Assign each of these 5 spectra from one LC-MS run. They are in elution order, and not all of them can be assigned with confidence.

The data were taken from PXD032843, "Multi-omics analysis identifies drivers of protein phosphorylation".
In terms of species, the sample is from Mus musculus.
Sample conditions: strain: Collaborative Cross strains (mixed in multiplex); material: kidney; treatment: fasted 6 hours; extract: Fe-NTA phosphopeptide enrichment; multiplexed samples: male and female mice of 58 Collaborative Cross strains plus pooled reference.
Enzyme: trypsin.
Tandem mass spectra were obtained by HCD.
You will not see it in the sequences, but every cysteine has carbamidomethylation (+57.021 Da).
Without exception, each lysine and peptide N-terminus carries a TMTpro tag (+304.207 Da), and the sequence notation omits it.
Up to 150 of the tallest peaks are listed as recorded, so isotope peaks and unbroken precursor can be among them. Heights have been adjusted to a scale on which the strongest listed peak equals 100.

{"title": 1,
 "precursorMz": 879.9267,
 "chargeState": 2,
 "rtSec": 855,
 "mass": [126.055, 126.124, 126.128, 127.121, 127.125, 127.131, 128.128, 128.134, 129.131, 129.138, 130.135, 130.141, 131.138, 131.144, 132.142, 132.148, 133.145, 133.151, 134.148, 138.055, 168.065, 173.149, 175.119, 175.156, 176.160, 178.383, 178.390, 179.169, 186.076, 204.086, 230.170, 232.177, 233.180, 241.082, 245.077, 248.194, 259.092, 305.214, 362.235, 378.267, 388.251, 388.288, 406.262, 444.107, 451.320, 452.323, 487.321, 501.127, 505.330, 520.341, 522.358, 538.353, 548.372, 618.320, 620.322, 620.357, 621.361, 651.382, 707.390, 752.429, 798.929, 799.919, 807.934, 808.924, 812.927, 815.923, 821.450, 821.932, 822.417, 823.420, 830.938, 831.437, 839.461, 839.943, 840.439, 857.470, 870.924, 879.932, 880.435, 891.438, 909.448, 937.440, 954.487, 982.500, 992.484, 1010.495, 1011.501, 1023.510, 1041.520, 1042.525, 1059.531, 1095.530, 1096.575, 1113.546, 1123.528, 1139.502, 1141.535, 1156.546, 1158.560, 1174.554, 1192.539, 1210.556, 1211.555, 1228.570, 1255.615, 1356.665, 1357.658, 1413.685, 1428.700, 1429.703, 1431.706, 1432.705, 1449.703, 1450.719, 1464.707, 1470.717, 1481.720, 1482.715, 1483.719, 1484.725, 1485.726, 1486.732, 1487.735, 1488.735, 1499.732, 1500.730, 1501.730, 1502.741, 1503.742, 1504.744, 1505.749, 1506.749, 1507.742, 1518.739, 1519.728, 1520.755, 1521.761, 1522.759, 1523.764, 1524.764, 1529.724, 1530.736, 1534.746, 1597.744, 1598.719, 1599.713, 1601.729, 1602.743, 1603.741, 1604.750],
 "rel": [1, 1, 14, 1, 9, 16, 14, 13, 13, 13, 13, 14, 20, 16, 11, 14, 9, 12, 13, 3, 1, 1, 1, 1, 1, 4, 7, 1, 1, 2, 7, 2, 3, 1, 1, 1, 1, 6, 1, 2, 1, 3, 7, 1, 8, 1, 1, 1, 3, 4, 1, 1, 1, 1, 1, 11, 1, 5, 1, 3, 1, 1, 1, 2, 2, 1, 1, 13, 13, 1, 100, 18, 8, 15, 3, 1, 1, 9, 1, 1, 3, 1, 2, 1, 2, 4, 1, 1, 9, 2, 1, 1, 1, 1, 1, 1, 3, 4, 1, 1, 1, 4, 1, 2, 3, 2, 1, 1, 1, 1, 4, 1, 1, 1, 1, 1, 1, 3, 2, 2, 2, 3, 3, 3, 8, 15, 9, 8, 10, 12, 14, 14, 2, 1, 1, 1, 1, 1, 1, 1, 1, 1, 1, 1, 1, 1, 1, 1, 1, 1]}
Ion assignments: y1 +K (451.320); y2 +S(ph) (618.320); y5 +STM (937.440); y7 +SD (1139.502); b1 +T (406.262); b2 +V (505.330); b3 +D (620.357); b4 +S (707.390); b5 +D (822.417); b6 +S (909.448); b7 +T (1010.495); b8 +M (1141.535); y2-H3PO4 (520.341); y3-H3PO4 (651.382); y4-H3PO4 (752.429); y5-H3PO4 (839.461); y6-H3PO4 (954.487); y7-H3PO4 (1041.520); y8-H3PO4 (1156.546); y9-H3PO4 (1255.615); b2-H2O (487.321); b6-H2O (891.438); b7-H2O (992.484); b8-H2O (1123.528); b9-H3PO4 (1210.556); a1 (378.267); a7 (982.500); a8 (1113.546); prec-H3PO4 2+ (830.938); prec-H2O 2+ (870.924); prec 2+ (879.932); tag ion (305.214); tag reporter (126.124); tag reporter (126.128); tag reporter (127.121); tag reporter (127.125); tag reporter (127.131); tag reporter (128.128); tag reporter (128.134); tag reporter (129.131); tag reporter (129.138); tag reporter (130.135); tag reporter (130.141); tag reporter (131.138); tag reporter (131.144); tag reporter (132.142); tag reporter (132.148); tag reporter (133.145); tag reporter (133.151); tag reporter (134.148); y1 isotope (452.323); b3 isotope (621.361); b5 isotope (823.420); prec-H3PO4 2+ isotope (831.437); prec 2+ isotope (880.435); b7 isotope (1011.501); y7-H3PO4 isotope (1042.525); b9-H3PO4 isotope (1211.555)
Candidates, best first:
1. TVDSDSTMS(ph)K (99%)
Mods: phosphorylation on S9 | Theoretical neutral mass: 1757.8404 Da | Backbone bonds with an ion: 9 of 9 | Measured neutral mass: 1757.839 Da

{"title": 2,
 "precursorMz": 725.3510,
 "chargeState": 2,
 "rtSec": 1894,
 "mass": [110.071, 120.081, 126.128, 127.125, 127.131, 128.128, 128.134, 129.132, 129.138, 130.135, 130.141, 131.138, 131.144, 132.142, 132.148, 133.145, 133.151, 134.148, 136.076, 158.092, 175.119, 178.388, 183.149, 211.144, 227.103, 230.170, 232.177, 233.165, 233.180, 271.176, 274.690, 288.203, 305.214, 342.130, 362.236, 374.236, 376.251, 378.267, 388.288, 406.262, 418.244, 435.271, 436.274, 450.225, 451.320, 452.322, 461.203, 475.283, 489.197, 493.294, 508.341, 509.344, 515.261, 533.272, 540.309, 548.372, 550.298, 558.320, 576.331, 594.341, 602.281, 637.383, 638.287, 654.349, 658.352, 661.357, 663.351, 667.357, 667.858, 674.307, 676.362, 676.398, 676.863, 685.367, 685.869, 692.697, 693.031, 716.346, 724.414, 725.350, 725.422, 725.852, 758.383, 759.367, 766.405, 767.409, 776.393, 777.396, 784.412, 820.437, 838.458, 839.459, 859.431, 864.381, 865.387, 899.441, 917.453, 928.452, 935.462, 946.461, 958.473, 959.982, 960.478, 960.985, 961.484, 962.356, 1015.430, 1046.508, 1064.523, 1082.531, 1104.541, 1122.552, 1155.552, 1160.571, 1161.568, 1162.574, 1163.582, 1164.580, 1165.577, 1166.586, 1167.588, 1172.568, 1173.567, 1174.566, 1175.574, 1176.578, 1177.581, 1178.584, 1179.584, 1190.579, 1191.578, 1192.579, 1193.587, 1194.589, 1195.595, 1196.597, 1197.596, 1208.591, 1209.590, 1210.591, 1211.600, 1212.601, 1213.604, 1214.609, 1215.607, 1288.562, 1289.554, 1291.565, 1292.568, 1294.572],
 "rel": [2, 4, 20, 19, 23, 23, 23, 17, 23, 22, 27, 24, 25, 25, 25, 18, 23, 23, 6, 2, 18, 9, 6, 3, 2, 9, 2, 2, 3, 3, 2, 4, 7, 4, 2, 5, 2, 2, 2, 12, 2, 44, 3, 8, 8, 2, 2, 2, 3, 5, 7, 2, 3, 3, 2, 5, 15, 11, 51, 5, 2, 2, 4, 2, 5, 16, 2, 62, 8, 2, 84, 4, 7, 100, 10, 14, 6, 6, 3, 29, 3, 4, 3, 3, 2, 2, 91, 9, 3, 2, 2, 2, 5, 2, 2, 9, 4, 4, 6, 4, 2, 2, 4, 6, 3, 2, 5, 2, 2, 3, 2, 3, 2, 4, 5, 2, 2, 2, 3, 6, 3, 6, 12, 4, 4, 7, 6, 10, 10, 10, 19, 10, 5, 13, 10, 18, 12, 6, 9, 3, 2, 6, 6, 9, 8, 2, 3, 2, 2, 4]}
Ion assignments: y1 +R (175.119); y2 +I (288.203); y3 +F (435.271); y4 +D (550.298); y6 +PE (776.393); b1 +T (406.262); b2 +S (493.294); b3 +T(ph) (674.307); b6 +PED (1015.430); y1-NH3 (158.092); y2-NH3 (271.176); y3-NH3 (418.244); y4-NH3 (533.272); y6-H2O (758.383); y6-NH3 (759.367); y7-H3PO4 (859.431); y8-H3PO4 (946.461); b2-H2O (475.283); b3-H3PO4 (576.331); b6-H3PO4 (917.453); b7-H3PO4 (1064.523); a1 (378.267); prec-H3PO4 2+ (676.362); prec-H2O 2+ (716.346); prec 2+ (725.350); PE internal (227.103); PED internal (342.130); PEDF internal (489.197); PEDFI internal (602.281); immonium F (120.081); tag ion (305.214); tag reporter (126.128); tag reporter (127.125); tag reporter (127.131); tag reporter (128.128); tag reporter (128.134); tag reporter (129.132); tag reporter (129.138); tag reporter (130.135); tag reporter (130.141); tag reporter (131.138); tag reporter (131.144); tag reporter (132.142); tag reporter (132.148); tag reporter (133.145); tag reporter (133.151); tag reporter (134.148); y3 isotope (436.274); prec-H3PO4 2+ isotope (676.863); prec 2+ isotope (725.852); y6 isotope (777.396)
Candidates, best first:
1. TST(ph)PEDFIR (98%)
Mods: phosphorylation on T3 | Theoretical neutral mass: 1448.6873 Da | Backbone bonds with an ion: 7 of 8 | Organism: Mus musculus | Measured neutral mass: 1448.687 Da

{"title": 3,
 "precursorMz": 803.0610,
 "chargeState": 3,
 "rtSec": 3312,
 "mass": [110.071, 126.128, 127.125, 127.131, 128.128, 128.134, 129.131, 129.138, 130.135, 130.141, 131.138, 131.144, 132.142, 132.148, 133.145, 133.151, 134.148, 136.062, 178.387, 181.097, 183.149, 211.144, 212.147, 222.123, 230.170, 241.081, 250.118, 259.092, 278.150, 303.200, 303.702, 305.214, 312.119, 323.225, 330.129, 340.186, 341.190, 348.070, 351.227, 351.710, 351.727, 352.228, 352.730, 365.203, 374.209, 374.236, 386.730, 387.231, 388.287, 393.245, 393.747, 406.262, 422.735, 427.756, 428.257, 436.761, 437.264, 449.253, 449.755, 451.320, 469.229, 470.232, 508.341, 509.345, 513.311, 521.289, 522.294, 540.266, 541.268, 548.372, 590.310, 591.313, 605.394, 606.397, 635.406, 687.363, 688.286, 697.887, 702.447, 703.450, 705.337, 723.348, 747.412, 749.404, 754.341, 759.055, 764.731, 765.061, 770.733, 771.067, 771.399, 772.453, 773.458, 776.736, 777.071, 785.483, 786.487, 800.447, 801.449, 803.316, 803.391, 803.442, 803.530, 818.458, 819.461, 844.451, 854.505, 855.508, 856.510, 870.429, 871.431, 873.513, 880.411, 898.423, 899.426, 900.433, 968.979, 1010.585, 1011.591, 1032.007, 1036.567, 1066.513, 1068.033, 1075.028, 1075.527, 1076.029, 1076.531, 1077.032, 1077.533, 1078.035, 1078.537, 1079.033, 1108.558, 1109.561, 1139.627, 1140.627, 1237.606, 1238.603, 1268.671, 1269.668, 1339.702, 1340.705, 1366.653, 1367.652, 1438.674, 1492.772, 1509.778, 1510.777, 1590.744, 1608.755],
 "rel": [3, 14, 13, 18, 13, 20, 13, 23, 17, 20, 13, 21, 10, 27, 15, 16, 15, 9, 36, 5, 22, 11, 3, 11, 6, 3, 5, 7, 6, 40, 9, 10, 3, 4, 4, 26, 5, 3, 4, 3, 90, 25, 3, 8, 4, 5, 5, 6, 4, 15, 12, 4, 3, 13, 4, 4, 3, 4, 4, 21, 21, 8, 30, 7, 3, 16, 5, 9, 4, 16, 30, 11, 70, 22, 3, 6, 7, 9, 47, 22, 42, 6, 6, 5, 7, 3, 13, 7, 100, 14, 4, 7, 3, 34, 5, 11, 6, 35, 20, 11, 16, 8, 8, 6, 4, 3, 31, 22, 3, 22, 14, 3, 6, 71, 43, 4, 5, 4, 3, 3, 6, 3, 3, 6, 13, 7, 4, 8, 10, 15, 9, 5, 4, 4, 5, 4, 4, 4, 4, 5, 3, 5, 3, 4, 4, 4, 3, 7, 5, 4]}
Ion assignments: y1 +K (451.320); y2 +G (508.341); y3 +P (605.394); y3 2+ (303.200); y4 +P (702.447); y4 2+ (351.727); b1 +T (406.262); b2 +D (521.289); b3 +S(ph) (688.286); b5 +PL (898.423); b7 +PL (1108.558); b8 +E (1237.606); b9 +E (1366.653); y5-H3PO4 (785.483); y5-H3PO4 2+ (393.245); y6-H3PO4 2+ (436.761); b3-H3PO4 (590.310); b4-H3PO4 (687.363); b5-H3PO4 (800.447); b5-H2O (880.411); b7-H3PO4 (1010.585); b8-H3PO4 (1139.627); b9-H3PO4 (1268.671); b10-H3PO4 (1339.702); a5 (870.429); PL-CO internal (183.149); PL internal (211.144); EE-H2O internal (241.081); EE internal (259.092); EEA-H2O internal (312.119); EEA internal (330.129); PLE internal (340.186); PLEE internal (469.229); PLEEA internal (540.266); tag ion (305.214); tag reporter (126.128); tag reporter (127.125); tag reporter (127.131); tag reporter (128.128); tag reporter (128.134); tag reporter (129.131); tag reporter (129.138); tag reporter (130.135); tag reporter (130.141); tag reporter (131.138); tag reporter (131.144); tag reporter (132.142); tag reporter (132.148); tag reporter (133.145); tag reporter (133.151); tag reporter (134.148); PL internal isotope (212.147); y3 2+ isotope (303.702); PLE internal isotope (341.190); y4 2+ isotope (352.228); y4 2+ 2nd isotope (352.730); y5-H3PO4 2+ isotope (393.747); y6-H3PO4 2+ isotope (437.264); PLEE internal isotope (470.232); y2 isotope (509.345); b2 isotope (522.294); PLEEA internal isotope (541.268); b3-H3PO4 isotope (591.313); y3 isotope (606.397); y4 isotope (703.450); y5-H3PO4 isotope (786.487); b5-H3PO4 isotope (801.449); a5 isotope (871.431); b5 isotope (899.426); b5 2nd isotope (900.433); b7-H3PO4 isotope (1011.591); b7 isotope (1109.561); b8-H3PO4 isotope (1140.627); b8 isotope (1238.603); b9-H3PO4 isotope (1269.668); b10-H3PO4 isotope (1340.705); b9 isotope (1367.652)
Candidates, best first:
1. TDS(ph)PLPLEEAST(ph)PPGK (95%)
Mods: phosphorylation on S3 and phosphorylation on T12 | Theoretical neutral mass: 2406.1618 Da | Backbone bonds with an ion: 11 of 15 | Organism: Mus musculus | Measured neutral mass: 2406.161 Da

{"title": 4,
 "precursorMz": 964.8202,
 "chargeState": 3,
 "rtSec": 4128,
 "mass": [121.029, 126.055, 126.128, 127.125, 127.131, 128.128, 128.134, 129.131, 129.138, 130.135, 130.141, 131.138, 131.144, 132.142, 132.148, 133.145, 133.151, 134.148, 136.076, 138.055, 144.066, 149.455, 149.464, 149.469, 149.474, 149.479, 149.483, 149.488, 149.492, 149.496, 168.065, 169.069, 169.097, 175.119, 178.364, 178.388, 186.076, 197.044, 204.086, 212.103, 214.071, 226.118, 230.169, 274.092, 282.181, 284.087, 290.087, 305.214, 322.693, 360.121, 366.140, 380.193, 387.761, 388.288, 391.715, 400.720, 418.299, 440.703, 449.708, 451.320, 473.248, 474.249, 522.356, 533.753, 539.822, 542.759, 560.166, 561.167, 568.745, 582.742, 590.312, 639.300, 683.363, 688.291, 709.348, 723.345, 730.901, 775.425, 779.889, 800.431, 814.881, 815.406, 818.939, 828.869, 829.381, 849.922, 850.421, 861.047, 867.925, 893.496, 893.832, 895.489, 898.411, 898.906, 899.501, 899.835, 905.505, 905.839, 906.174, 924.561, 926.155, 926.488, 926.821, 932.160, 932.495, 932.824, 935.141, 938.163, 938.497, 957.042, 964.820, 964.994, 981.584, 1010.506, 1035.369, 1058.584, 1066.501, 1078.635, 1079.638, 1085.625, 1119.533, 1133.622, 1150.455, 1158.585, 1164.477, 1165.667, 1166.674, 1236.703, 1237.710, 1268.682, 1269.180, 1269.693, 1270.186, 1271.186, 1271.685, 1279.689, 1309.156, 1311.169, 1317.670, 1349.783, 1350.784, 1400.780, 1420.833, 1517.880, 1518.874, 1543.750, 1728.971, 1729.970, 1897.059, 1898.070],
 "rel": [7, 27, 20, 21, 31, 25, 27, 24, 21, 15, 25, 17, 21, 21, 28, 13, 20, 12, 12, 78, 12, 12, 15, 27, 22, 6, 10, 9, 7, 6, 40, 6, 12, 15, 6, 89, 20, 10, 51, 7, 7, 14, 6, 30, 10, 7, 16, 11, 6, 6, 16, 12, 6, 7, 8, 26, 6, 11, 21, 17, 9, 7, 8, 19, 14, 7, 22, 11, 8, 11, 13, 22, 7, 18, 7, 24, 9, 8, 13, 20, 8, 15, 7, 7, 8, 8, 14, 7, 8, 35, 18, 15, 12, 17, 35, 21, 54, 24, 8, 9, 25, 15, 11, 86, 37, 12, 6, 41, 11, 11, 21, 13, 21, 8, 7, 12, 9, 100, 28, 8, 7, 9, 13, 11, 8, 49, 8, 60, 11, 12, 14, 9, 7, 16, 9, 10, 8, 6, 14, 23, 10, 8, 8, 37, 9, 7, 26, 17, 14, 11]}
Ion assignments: y1 +R (175.119); y8 (924.561); y9 +G (981.584); y10 +P (1078.635); y10 2+ (539.822); y11 +S (1165.667); y12 +A (1236.703); y13 +L (1349.783); y14 +A (1420.833); y15 +P (1517.880); y17 +PN (1728.971); y19 +PA (1897.059); b5 (829.381); b8 +S(ph)PA (1164.477); b8 2+ (582.742); b10 2+ +PN (688.291); b13 2+ +PAL (828.869); y23-H3PO4 2+ (1133.622); b4-H3PO4 2+ (322.693); b6-H3PO4 (898.411); b6-H3PO4 2+ (449.708); b8-H3PO4 (1066.501); b8-H3PO4 2+ (533.753); b10-H3PO4 2+ (639.300); b12-H3PO4 2+ (723.345); b13-H3PO4 2+ (779.889); b14-H3PO4 2+ (815.406); b15-H2O 2+ (898.906); prec-H3PO4 3+ (932.160); prec 3+ (964.820); GPA internal (226.118); PAL internal (282.181); PAPN internal (380.193); tag ion (305.214); tag reporter (126.128); tag reporter (127.125); tag reporter (127.131); tag reporter (128.128); tag reporter (128.134); tag reporter (129.131); tag reporter (129.138); tag reporter (130.135); tag reporter (130.141); tag reporter (131.138); tag reporter (131.144); tag reporter (132.142); tag reporter (132.148); tag reporter (133.145); tag reporter (133.151); tag reporter (134.148); prec-H3PO4 3+ isotope (932.495); prec-H3PO4 3+ 2nd isotope (932.824); y10 isotope (1079.638); y11 isotope (1166.674); y12 isotope (1237.710); y13 isotope (1350.784); y15 isotope (1518.874); y17 isotope (1729.970); y19 isotope (1898.070)
Candidates, best first:
1. GS(ph)GRSS(ph)PAPNPALASPGPAQLQLVR (55%)
2. GSGRS(ph)S(ph)PAPNPALASPGPAQLQLVR (40%)
The doubt is over which residue is modified.
Organism: Mus musculus | Measured neutral mass: 2891.439 Da

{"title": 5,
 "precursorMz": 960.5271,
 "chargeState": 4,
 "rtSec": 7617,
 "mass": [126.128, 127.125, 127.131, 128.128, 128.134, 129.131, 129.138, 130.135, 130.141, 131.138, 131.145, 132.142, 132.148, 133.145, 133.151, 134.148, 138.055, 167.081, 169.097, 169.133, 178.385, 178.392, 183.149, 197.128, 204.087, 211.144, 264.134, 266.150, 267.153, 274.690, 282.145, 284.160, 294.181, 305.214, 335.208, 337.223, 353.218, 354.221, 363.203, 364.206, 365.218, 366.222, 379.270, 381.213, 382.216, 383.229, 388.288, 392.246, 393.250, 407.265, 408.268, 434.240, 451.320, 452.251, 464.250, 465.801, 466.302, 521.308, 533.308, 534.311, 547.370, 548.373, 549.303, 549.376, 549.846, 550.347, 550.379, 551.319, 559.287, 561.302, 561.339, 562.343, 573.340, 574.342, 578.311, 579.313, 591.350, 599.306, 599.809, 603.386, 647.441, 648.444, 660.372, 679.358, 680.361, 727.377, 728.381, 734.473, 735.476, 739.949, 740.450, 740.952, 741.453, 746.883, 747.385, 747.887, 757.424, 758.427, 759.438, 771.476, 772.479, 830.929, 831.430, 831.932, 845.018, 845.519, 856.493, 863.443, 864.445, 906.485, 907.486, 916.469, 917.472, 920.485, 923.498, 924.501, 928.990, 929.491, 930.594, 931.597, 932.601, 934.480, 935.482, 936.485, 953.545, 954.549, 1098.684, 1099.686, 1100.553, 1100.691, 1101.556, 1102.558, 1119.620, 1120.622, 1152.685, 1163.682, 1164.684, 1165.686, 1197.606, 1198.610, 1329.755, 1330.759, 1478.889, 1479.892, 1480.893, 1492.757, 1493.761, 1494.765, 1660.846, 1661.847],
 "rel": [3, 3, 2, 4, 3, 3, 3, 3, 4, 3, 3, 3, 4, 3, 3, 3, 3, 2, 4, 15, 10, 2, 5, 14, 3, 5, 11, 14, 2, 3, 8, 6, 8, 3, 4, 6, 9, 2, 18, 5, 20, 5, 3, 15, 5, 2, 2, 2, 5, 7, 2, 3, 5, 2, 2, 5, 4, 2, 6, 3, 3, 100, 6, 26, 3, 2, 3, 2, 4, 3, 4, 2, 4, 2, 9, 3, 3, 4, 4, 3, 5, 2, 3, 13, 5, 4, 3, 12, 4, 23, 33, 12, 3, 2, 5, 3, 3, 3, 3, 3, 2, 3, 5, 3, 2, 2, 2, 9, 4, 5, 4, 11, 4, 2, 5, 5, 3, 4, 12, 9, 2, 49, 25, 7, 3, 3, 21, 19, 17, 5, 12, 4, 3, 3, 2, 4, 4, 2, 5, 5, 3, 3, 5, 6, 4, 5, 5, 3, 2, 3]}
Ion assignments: y1 +K (451.320); y2 +P (548.373); y2 2+ (274.690); y3 +V (647.441); y4 +S (734.473); y6 +PV (930.594); y6 2+ (465.801); y8 +PA (1098.684); y8 2+ (549.846); y12 (1478.889); y12 2+ (739.949); y14 2+ +PL (845.018); b1 +S (392.246); b3 +AD (578.311); b4 +T (679.358); b6 +PS (863.443); b7 +A (934.480); b7-H2O (916.469); b9-H3PO4 (1100.553); b10-H3PO4 (1197.606); b13-H3PO4 (1492.757); b15-H3PO4 (1660.846); a7 (906.485); AP internal (169.097); PV-CO internal (169.133); PL-CO internal (183.149); PV internal (197.128); PL internal (211.144); PPS-H2O internal (264.134); PAP internal (266.150); PPS internal (282.145); PSV internal (284.160); PVP internal (294.181); PAPV internal (365.218); PPSV internal (381.213); PVSV internal (383.229); PVPV internal (393.250); PVPL internal (407.265); PSVPA internal (452.251); PPTPA internal (464.250); PPSVPA internal (549.303); PAPVSV internal (551.319); PPPTPA internal (561.302); PAPVPV internal (561.339); PLPPSV internal (591.350); PVPVPL internal (603.386); tag ion (305.214); tag reporter (126.128); tag reporter (127.125); tag reporter (127.131); tag reporter (128.128); tag reporter (128.134); tag reporter (129.131); tag reporter (129.138); tag reporter (130.135); tag reporter (130.141); tag reporter (131.138); tag reporter (131.145); tag reporter (132.142); tag reporter (132.148); tag reporter (133.145); tag reporter (133.151); tag reporter (134.148); PAP internal isotope (267.153); PAPV internal isotope (366.222); PPSV internal isotope (382.216); PVPL internal isotope (408.268); y6 2+ isotope (466.302); y2 isotope (549.376); y8 2+ isotope (550.347); y2 2nd isotope (550.379); PAPVPV internal isotope (562.343); b3 isotope (579.313); y3 isotope (648.444); b4 isotope (680.361); y4 isotope (735.476); y12 2+ isotope (740.450); y12 2+ 2nd isotope (740.952); y12 2+ 3rd isotope (741.453); y14 2+ isotope (845.519); b6 isotope (864.445); a7 isotope (907.486); b7-H2O isotope (917.472); y6 isotope (931.597); y6 2nd isotope (932.601); b7 isotope (935.482); b7 2nd isotope (936.485); y8 isotope (1099.686); y8 2nd isotope (1100.691); b9-H3PO4 isotope (1101.556); b9-H3PO4 2nd isotope (1102.558); b10-H3PO4 isotope (1198.610); y12 isotope (1479.892); y12 2nd isotope (1480.893); b13-H3PO4 isotope (1493.761); b13-H3PO4 2nd isotope (1494.765); b15-H3PO4 isotope (1661.847)
Candidates, best first:
1. SADTPSAPS(ph)PPPTPAPVPVPLPPSVPAPVSVPK (98%)
Mods: phosphorylation on S9 | Theoretical neutral mass: 3838.0819 Da | Backbone bonds with an ion: 13 of 32 | Organism: Mus musculus | Measured neutral mass: 3838.079 Da